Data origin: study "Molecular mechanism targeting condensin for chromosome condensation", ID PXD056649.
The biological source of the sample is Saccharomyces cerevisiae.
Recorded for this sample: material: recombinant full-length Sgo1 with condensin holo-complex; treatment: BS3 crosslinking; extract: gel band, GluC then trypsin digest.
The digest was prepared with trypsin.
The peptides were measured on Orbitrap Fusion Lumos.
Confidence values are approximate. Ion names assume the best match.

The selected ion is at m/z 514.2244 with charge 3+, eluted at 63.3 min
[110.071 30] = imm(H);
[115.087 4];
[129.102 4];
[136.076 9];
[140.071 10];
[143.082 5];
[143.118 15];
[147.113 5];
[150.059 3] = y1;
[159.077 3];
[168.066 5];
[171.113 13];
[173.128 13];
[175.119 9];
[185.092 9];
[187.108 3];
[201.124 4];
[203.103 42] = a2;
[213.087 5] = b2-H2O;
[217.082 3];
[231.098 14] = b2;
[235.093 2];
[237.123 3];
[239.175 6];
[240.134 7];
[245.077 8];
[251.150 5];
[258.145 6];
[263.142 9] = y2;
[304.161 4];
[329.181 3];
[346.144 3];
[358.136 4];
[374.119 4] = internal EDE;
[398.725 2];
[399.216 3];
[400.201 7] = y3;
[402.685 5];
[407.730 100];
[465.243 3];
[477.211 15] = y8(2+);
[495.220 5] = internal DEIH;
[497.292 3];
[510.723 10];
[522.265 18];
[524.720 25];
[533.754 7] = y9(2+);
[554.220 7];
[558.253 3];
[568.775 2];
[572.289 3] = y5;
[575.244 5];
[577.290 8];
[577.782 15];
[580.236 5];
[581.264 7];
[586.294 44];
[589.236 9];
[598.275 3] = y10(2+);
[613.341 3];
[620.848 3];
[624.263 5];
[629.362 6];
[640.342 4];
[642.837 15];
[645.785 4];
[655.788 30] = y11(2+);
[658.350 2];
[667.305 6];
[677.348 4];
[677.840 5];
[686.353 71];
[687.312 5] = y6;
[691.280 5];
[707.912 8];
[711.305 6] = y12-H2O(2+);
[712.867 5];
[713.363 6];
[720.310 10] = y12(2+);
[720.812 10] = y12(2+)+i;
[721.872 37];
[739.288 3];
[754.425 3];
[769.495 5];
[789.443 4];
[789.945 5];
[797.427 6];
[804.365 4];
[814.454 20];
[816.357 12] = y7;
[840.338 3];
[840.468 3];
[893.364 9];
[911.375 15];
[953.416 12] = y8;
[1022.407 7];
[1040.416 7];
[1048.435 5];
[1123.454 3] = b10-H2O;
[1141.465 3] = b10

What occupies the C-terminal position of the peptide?
Methionine, symbol M.

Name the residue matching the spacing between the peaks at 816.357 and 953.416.
The gap equals 137.059 and corresponds to histidine (H), which has a residue mass of 137.059.

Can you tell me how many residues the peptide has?
Number of residues: 13.

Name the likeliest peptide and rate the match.
TEDEIHEDTAHLM
How sure: 99%